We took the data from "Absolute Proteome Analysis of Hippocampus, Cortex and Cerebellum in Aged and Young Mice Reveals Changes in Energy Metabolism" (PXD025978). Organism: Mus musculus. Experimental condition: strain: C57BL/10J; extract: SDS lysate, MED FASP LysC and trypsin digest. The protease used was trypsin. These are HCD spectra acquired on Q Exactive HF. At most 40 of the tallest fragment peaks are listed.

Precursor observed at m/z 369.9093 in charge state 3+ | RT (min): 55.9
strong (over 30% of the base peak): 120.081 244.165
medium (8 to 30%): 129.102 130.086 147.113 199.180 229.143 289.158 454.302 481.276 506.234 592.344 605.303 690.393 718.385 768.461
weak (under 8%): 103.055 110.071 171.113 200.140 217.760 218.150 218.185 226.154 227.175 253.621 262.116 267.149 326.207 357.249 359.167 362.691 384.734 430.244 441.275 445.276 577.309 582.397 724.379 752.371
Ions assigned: 147.113 (y1), 357.249 (y3), 454.302 (y4), 582.397 (y5), 768.461 (y7), 384.734 (y7²⁺), 441.275 (y8²⁺), 227.175 (b2), 129.102 (y1-H2O), 130.086 (y1-NH3), 199.180 (a2)
Rank 1: LLLGEKPPLK [0.98]
Modifications: none | Chemical formula: C53H94N12O13 | Calculated mass: 1106.7063 Da | Precursor mass error: -0.2 ppm | Explained intensity: 33% | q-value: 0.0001 | Taxon: Mus musculus